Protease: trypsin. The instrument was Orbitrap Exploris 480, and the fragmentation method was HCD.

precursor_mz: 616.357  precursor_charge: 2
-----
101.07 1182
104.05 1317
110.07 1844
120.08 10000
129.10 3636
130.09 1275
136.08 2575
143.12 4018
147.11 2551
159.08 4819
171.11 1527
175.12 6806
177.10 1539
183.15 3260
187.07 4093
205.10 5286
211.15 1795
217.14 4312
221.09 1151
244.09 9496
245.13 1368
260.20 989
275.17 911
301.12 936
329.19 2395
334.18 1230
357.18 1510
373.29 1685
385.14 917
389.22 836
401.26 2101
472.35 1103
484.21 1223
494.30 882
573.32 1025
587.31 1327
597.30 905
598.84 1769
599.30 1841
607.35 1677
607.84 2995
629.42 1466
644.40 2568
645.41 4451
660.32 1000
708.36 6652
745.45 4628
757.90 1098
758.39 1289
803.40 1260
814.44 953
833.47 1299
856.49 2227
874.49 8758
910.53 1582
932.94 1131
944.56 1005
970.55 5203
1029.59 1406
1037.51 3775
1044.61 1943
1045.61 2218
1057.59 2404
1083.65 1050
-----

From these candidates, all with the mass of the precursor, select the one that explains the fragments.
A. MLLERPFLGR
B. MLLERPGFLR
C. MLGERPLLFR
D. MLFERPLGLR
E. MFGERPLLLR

C

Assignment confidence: high
Peak identities:
imm F	120.08
y1	175.12
y8-NH3	970.55
y5	645.41
a2	217.14
precursor-NH3 2+	607.84
b9	1057.59
y6 2+	401.26
precursor-H2O 2+	607.35
b8	910.53
b2	245.13
b5	587.31
imm M	104.05
y8 2+	494.30